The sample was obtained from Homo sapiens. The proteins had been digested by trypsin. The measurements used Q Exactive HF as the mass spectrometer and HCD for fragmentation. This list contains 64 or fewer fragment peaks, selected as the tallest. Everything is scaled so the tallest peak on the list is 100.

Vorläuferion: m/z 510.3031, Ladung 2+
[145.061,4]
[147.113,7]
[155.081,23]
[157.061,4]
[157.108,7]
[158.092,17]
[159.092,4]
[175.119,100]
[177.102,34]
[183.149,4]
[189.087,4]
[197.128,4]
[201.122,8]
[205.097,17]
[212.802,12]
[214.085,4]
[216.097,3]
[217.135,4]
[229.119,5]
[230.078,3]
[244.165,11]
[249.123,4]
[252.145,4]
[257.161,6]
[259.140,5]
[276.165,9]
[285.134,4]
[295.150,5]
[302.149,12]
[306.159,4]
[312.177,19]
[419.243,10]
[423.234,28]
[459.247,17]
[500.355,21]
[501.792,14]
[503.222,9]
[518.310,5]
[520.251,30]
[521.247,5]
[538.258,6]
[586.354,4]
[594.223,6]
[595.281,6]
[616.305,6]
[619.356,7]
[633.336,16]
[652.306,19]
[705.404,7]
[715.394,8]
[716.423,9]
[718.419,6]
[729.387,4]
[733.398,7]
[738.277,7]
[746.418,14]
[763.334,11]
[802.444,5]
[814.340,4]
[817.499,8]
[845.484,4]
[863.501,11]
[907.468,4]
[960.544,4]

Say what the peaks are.
175.119 y1; 500.355 y4; 520.251 b4; 633.336 b5; 746.418 b6; 845.484 b7; 157.108 y1-H2O; 158.092 y1-NH3; 257.161 y2-NH3; 503.222 b4-NH3; 616.305 b5-NH3; 729.387 b6-NH3; 718.419 a6; 501.792 p-NH3(2+)

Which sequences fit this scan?
  YKNNILVR [highly likely]

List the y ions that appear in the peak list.
y1 and y4.

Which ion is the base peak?
The peak at m/z 175.119 is the ion y1, which here means the last residue (R), charge 1+.

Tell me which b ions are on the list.
b4, b5, b6 and b7.

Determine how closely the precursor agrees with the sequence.
That is an error of -0.7 ppm, since the calculated m/z is 510.3035.